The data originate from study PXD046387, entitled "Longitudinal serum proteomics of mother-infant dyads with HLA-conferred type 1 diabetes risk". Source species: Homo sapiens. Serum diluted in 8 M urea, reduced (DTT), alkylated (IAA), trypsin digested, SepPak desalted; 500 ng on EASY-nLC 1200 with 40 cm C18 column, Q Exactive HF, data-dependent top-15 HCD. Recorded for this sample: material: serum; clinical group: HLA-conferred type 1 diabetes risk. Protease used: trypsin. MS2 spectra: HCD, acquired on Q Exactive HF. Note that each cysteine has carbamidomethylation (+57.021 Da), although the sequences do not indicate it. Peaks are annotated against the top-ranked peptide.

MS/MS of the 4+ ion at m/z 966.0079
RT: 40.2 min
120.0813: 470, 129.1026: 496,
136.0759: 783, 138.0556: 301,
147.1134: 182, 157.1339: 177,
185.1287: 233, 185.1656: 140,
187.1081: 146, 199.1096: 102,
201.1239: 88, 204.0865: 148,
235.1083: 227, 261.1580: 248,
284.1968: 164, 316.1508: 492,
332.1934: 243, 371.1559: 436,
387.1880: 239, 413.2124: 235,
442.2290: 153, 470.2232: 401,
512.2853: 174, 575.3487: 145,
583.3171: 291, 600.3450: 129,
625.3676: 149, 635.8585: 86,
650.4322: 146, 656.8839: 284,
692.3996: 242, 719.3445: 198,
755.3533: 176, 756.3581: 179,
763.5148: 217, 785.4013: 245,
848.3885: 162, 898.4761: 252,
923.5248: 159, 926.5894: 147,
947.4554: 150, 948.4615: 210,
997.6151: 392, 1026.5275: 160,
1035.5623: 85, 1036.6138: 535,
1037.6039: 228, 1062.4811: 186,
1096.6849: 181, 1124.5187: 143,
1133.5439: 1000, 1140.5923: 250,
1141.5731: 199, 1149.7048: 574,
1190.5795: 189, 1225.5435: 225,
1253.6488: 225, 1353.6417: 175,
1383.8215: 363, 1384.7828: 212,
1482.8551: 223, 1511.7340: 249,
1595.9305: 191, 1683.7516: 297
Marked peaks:
- y1, 147.11
- y2, 261.16
- y3, 332.19
- y6, 719.34
- y7, 848.39
- y8, 947.46
- y9, 1062.48
- y10, 1225.54
- y11, 1353.64
- y13, 1511.73
- y13(2+), 756.36
- y15, 1683.75
- y17(2+), 948.46
- y21(2+), 1133.54
- b3, 316.15
- b4, 387.19
- b6, 583.32
- b9, 923.52
- b10, 1036.61
- b11, 1149.70
- b11(2+), 575.35
- b12(2+), 656.88
- b13, 1383.82
- b13(2+), 692.40
- b14, 1482.86
- b15, 1595.93
- y1-18, 129.10
- y21-18(2+), 1124.52
- internal IA-28, 157.13
- internal IA, 185.13
- internal YA, 235.11
- internal AVL, 284.20
- internal PTGD, 371.16
- internal PTGDV, 470.22
- internal PVARLL, 650.43
- imm(Y), 136.08
Interpretation: SDIAPVARLLIYAVLPTGDVIGDSAKYDVENCLANK
Match confidence: 99%
Also possible: none found
PTMs: only the fixed ones
Error: -0.1 ppm
Intensity explained: 66%
Protein: Alpha-2-macroglobulin (A2M, P01023)
Residues: 532-567
Measured neutral mass: 3860.002 Da
Residues whose order the peaks leave open: S1-I3, P5-V6, A7-L9, P16-D19, V20-I21, G22-D23, S24-A25, N31-L33